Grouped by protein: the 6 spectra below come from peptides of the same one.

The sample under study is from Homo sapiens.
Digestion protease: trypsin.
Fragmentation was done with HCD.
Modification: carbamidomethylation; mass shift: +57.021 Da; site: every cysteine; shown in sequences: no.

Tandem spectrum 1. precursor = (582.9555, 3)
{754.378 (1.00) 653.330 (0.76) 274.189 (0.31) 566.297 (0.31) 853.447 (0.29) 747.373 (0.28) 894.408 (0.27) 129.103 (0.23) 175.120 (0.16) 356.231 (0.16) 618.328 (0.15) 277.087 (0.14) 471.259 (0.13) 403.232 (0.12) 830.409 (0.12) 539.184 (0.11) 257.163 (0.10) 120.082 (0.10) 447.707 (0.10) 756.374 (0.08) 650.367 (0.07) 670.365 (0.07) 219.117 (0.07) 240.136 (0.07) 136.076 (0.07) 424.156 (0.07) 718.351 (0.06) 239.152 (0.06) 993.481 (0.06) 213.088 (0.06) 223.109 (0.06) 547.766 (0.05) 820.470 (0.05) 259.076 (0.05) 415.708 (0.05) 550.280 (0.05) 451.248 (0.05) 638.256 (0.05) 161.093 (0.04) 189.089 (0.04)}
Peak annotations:
y1 175.120
y2 274.189
y3 403.232
y4 566.297
y5 653.330
y6 754.378
y7 853.447
b2 257.163
b3 356.231
b4 471.259
b5 618.328
b6 747.373
b7 894.408
b7++ 447.707
b8 993.481
b9++ 547.766
b2-H2O 239.152
b2-NH3 240.136
b7-CH4SO 830.409
internal TS-CO 161.093
internal TS 189.089
internal EM(+15.99)-H2O 259.076
internal EM(+15.99) 277.087
internal FEM(+15.99) 424.156
internal DFEM(+15.99) 539.184
imm F 120.082
imm Y 136.076
Peptide candidates:
  KQVDFEM(+15.99)VTSYEVR 99%

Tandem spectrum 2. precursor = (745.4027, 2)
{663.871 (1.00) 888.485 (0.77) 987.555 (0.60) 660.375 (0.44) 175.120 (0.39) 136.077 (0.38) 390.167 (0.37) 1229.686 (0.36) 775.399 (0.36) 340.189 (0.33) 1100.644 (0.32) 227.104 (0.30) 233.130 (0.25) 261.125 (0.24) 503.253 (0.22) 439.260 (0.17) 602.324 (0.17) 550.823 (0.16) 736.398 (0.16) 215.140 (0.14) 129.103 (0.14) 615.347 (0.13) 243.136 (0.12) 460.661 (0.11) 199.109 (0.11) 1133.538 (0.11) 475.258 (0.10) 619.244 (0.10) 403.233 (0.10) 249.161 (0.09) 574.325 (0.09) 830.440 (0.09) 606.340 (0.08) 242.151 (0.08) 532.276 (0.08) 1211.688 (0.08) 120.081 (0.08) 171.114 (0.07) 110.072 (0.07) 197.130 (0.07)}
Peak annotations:
y1 175.120
y3 403.233
y4 532.276
y5 660.375
y6 775.399
y7 888.485
y8 987.555
y9 1100.644
y9++ 550.823
y10 1229.686
y10++ 615.347
y11++ 663.871
b2 261.125
b3 390.167
b4 503.253
b5 602.324
b7 830.440
y10-H2O 1211.688
y10-H2O++ 606.340
a2 233.130
a4 475.258
a5 574.325
precursor-H2O++ 736.398
internal PE-CO 199.109
internal EL-CO 215.140
internal PE 227.104
internal EL 243.136
internal PEL 340.189
internal PELV 439.260
imm Y 136.077
Peptide candidates:
  YPELVLDKELDR 99%

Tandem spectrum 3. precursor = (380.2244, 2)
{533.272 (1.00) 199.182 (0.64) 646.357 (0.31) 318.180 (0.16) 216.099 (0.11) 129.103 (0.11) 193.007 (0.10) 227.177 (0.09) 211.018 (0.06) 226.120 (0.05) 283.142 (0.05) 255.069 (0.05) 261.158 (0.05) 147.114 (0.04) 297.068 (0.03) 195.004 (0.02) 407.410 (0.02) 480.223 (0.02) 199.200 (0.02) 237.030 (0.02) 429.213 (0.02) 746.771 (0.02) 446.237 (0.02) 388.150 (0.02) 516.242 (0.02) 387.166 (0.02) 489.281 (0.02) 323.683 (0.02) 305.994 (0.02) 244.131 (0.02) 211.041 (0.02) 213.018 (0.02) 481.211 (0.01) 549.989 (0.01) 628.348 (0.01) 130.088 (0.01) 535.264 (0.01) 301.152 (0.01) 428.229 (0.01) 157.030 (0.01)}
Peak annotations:
y1 147.114
y2 261.158
y3 318.180
y4 446.237
y5 533.272
y6 646.357
y6++ 323.683
b2 227.177
y1-H2O 129.103
y1-NH3 130.088
y2-NH3 244.131
y3-NH3 301.152
y4-H2O 428.229
y4-NH3 429.213
y5-NH3 516.242
y6-H2O 628.348
a2 199.182
internal SQ 216.099
internal SQGN 387.166
Peptide candidates:
  IISQGNK 98%

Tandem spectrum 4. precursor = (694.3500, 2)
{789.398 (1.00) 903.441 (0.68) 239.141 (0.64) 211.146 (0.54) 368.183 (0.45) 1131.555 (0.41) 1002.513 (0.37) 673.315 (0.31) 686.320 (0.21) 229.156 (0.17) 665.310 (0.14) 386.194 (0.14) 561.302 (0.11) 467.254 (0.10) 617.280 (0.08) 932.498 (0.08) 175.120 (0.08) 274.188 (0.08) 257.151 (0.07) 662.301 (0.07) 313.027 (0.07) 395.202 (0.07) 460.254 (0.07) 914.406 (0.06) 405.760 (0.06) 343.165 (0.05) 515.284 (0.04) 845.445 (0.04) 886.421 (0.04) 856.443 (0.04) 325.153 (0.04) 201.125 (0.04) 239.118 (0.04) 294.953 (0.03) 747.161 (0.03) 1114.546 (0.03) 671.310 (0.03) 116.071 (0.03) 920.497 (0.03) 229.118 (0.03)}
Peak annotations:
y1 175.120
y2 274.188
y4 460.254
y5 561.302
y7 789.398
y7++ 395.202
y8 903.441
y9 1002.513
y10 1131.555
b2 257.151
b3 386.194
y8-NH3 886.421
b2-H2O 239.141
b3-H2O 368.183
b4-H2O 467.254
a1 116.071
a2 229.156
internal EV-CO 201.125
internal EV 229.118
internal EVN-H2O 325.153
internal EVN 343.165
Peptide candidates:
  (+42.01)-TLEVNPMTGEVR 99%

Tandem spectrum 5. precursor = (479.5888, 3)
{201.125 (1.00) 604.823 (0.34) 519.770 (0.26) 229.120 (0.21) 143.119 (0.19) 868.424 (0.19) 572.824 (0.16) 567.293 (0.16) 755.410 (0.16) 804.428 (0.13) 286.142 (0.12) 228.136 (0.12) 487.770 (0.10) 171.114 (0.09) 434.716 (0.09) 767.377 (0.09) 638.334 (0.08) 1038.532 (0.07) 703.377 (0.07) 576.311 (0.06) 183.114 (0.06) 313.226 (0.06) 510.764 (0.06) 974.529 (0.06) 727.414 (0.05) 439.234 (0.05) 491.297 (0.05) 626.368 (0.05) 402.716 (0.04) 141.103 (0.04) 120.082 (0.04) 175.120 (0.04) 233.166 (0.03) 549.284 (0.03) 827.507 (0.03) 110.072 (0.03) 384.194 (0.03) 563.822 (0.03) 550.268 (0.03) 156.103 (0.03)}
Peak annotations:
y4 491.297
y5 638.334
y6 767.377
y6++ 384.194
y7 868.424
y7++ 434.716
y9 1038.532
y9++ 519.770
y10++ 576.311
y11++ 604.823
b2 229.120
b3 286.142
y6-CH4SO 703.377
y7-CH4SO 804.428
y7-CH4SO++ 402.716
y9-CH4SO 974.529
y9-CH4SO++ 487.770
y9-H2O++ 510.764
y11-CH4SO++ 572.824
a2 201.125
internal LG-CO 143.119
internal LG 171.114
internal GLG 228.136
Peptide candidates:
  DLGLGLTEM(+15.99)STRK 99%

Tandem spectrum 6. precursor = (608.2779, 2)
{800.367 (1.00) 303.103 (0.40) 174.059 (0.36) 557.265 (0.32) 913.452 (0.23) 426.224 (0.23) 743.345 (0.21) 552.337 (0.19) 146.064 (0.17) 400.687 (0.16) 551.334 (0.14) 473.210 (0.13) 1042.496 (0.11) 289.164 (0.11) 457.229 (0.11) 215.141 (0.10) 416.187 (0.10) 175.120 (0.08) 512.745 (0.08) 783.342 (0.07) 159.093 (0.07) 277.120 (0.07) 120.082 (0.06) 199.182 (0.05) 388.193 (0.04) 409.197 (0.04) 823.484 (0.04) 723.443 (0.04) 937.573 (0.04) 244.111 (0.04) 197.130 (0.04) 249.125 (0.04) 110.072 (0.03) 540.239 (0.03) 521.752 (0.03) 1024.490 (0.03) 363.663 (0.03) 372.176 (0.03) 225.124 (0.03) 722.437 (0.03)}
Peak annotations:
y1 175.120
y2 289.164
y3 426.224
y4 557.265
y5 743.345
y5++ 372.176
y6 800.367
y6++ 400.687
y7 913.452
y7++ 457.229
y8 1042.496
y8++ 521.752
b1 174.059
b2 303.103
b3 416.187
b4 473.210
y3-NH3 409.197
y4-NH3 540.239
y5-NH3++ 363.663
y6-NH3 783.342
y8-H2O 1024.490
y8-H2O++ 512.745
a1 146.064
a3 388.193
internal GW 244.111
imm H 110.072
imm W 159.093
Peptide candidates:
  (+42.01)-MEIGWMHNR 99%

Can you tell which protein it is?
Protocadherin beta-16 (PCDHB16, Q9NRJ7).

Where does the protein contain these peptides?
MEIGWMHNR (1-9), DLGLGLTEMSTRK (51-63), IISQGNK (66-72), YPELVLDKELDR (191-202), TLEVNPMTGEVR (291-302), KQVDFEMVTSYEVR (305-318).

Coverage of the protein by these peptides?
The covered part amounts to 67 of 776 residues (9%).